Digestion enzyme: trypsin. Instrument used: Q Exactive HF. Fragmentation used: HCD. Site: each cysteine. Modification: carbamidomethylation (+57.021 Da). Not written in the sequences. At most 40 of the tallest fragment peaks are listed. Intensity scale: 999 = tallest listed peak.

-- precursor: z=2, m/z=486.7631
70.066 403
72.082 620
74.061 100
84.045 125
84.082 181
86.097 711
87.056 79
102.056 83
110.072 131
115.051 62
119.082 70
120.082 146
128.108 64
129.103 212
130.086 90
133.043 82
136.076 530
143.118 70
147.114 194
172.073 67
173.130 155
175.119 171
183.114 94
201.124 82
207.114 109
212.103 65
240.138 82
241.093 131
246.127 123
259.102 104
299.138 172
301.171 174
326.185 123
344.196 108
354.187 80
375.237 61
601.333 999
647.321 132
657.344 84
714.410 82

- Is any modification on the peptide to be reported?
  No, none.

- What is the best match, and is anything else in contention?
  GGGSLPESLR
ID confidence: secure
Alternatives: none

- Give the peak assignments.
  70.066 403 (imm(P))
72.082 620 (unknown)
74.061 100 (unknown)
84.045 125 (imm(E-H2O))
84.082 181 (unknown)
86.097 711 (imm(L/I))
87.056 79 (a2)
102.056 83 (imm(E))
110.072 131 (unknown)
115.051 62 (b2)
119.082 70 (unknown)
120.082 146 (unknown)
128.108 64 (unknown)
129.103 212 (unknown)
130.086 90 (unknown)
133.043 82 (unknown)
136.076 530 (unknown)
143.118 70 (unknown)
147.114 194 (unknown)
172.073 67 (b3)
173.130 155 (internal-SL-CO)
175.119 171 (y1)
183.114 94 (internal-SL-H2O)
201.124 82 (internal-SL)
207.114 109 (unknown)
212.103 65 (unknown)
240.138 82 (unknown)
241.093 131 (b4-H2O)
246.127 123 (unknown)
259.102 104 (b4)
299.138 172 (unknown)
301.171 174 (y5++)
326.185 123 (unknown)
344.196 108 (unknown)
354.187 80 (unknown)
375.237 61 (y3)
601.333 999 (y5)
647.321 132 (unknown)
657.344 84 (unknown)
714.410 82 (unknown)

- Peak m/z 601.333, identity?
  For m/z 601.333, the assignment is y5: the last 5 residues (PESLR), charge 1+.

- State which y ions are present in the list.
  y1, y3 and y5.

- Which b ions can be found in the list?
  b2, b3 and b4.

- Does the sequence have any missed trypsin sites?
  There are none.